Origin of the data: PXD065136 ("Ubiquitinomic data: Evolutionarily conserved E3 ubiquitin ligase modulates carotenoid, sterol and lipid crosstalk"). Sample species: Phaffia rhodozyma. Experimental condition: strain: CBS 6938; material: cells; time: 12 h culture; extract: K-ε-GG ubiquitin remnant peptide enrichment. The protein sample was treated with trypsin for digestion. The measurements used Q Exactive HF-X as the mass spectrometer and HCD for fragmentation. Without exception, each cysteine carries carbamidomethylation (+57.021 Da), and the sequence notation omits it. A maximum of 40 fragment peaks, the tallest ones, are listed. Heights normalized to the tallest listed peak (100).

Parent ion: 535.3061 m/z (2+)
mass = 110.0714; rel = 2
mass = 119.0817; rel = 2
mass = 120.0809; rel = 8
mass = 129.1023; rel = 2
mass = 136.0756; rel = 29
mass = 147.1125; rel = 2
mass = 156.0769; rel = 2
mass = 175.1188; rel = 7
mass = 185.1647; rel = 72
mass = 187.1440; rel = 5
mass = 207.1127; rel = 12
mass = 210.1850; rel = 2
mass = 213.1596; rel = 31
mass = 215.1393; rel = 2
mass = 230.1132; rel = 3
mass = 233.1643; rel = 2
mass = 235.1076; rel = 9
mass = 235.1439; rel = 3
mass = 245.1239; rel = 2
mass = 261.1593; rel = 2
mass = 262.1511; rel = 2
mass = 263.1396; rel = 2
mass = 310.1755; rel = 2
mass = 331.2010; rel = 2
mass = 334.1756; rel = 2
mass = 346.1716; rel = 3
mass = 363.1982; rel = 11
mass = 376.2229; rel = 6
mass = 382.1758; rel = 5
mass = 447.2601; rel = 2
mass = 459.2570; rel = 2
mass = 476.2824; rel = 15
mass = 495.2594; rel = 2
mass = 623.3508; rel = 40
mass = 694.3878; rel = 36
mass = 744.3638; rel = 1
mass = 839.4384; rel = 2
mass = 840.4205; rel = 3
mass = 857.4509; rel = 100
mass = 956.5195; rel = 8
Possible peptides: {"LVYAFLTSR": 0.99}
Mods: none
Bond coverage: 8 of 8
Protein match: Nucleolar GTPase/ATPase p130 (A0A0F7SJ29)
Order not shown by the fragments: none
Interpreted peaks: 857.4509 -> y7+; 185.1647 -> a2+; 623.3508 -> y5+; 694.3878 -> y6+; 213.1596 -> b2+; 136.0756 -> immonium Y; 476.2824 -> y4+; 207.1127 -> int YA-CO; 363.1982 -> y3+; 235.1076 -> int YA; 120.0809 -> immonium F; 956.5195 -> y8+; 175.1188 -> y1+; 376.2229 -> b3+; 382.1758 -> int YAF; 187.1440 -> int LT-CO; 346.1716 -> y3-NH3+; 235.1439 -> int VY-CO; 840.4205 -> y7-NH3+; 262.1511 -> y2+; 839.4384 -> y7-H2O+; 233.1643 -> int FL-CO; 263.1396 -> int VY; 334.1756 -> int VYA; 447.2601 -> b4+; 245.1239 -> y2-NH3+; 215.1393 -> int LT; 261.1593 -> int FL; 459.2570 -> y4-NH3+; 495.2594 -> int YAFL